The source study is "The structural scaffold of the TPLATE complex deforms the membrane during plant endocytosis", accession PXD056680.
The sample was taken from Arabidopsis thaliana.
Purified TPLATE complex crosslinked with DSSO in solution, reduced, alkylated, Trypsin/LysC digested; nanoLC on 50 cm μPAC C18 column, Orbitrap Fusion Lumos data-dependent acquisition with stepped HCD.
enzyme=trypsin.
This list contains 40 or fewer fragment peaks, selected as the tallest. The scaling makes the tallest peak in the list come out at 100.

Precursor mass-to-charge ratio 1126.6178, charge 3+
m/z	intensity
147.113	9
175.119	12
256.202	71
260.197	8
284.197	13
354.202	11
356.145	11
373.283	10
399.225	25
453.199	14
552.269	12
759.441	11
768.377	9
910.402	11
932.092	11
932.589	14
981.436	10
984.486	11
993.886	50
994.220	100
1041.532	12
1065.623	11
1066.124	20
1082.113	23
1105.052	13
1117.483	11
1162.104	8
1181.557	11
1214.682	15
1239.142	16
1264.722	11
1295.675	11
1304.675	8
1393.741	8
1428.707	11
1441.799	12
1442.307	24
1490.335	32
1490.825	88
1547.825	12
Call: [+57.0215]-LLDPPEEVSAEYDEPLRIELLQLATLLLK
Probability: 30%
Ions assigned:
147.113,y1
260.197,y2
373.283,y3
932.092,y16++
1214.682,y21++
1441.799,y25++
1490.335,y26++
993.886,y26+++
1547.825,y27++
284.197,b2
399.225,b3
1295.675,b22-NH3++
256.202,a2
356.145,int. PEE
453.199,int. PPEE
552.269,int. PPEEV
932.589,y16++ 13C
994.220,y26+++ 13C
1442.307,y25++ 13C
1490.825,y26++ 13C